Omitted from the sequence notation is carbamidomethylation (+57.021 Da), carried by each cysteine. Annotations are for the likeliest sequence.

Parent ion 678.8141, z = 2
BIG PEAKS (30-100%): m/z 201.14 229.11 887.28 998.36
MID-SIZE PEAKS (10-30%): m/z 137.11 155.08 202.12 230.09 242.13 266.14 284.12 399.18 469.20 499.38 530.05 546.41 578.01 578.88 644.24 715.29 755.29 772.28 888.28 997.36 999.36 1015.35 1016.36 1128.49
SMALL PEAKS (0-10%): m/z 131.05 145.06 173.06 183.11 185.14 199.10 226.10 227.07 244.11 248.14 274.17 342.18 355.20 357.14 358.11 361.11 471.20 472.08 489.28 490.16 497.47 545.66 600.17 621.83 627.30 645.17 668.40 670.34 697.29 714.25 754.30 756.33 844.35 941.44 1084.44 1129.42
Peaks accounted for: 155.08 [y1]; 284.12 [y2]; 399.18 [y3]; 530.05 [y4]; 644.24 [y5]; 772.28 [y6]; 887.28 [y7]; 1015.35 [y8]; 1128.49 [y9]; 229.11 [b2]; 342.18 [b3]; 137.11 [y1-H2O]; 266.14 [y2-H2O]; 627.30 [y5-NH3]; 754.30 [y6-H2O]; 755.29 [y6-NH3]; 997.36 [y8-H2O]; 998.36 [y8-NH3]; 941.44 [b8-NH3]; 201.14 [a2]; 645.17 [y5 iso1]; 756.33 [y6-NH3 iso1]; 888.28 [y7 iso1]; 999.36 [y8-NH3 iso1]; 1016.36 [y8 iso1]; 1129.42 [y9 iso1]
Best match: DLIQDQNMDEK(+8)
Confidence: firm
Molecular formula: C48[13C]6H89N13[15N]2O23S
Calculated monoisotopic mass: 1355.6118 Da
Cleavages seen: 9 of 10
Protein's organism: Homo sapiens
Order not shown by the fragments: D1-L2

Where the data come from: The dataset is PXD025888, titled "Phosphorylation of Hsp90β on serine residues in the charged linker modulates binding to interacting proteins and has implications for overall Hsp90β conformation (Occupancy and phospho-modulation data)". The biological material was derived from Homo sapiens. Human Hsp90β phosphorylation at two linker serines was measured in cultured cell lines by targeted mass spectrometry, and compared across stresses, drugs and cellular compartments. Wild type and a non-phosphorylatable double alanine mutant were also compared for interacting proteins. Measured on Orbitrap Fusion. Fragments were measured at unit resolution, so match them within 0.5 m/z.